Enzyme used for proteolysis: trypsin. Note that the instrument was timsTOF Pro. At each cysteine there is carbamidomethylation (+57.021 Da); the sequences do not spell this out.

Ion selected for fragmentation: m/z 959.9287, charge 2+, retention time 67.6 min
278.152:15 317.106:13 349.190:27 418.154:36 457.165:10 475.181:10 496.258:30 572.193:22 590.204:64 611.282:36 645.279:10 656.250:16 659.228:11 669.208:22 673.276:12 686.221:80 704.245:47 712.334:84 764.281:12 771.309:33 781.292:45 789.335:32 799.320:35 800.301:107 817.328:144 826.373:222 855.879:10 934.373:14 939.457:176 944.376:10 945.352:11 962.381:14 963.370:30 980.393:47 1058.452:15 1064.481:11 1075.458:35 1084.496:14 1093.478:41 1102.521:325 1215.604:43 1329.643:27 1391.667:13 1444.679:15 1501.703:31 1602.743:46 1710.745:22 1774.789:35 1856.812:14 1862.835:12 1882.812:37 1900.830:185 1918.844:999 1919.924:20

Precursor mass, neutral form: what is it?
(m/z − 1.00728) × 2 = 1917.843 Da.

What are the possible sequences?
GSGDTGDNIYLNTDFAMK
ID confidence: very high

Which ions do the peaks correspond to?
p: 1918.844
y9: 1102.521
y7: 826.373
y8: 939.457
b9: 817.328
b9-NH3: 800.301
y6: 712.334
b7: 590.204
b10: 980.393
b8: 704.245
y14: 1602.743
y10: 1215.604
b11: 1093.478
y5: 611.282
b5: 418.154
b9-H2O: 799.320
y16: 1774.789
b11-H2O: 1075.458
a9: 789.335
y13: 1501.703
y4: 496.258
b10-NH3: 963.370
y11: 1329.643
y3: 349.190
b7-H2O: 572.193
y12: 1444.679
y2: 278.152
y9-H2O: 1084.496
b10-H2O: 962.381
b4: 317.106
b6: 475.181
b6-H2O: 457.165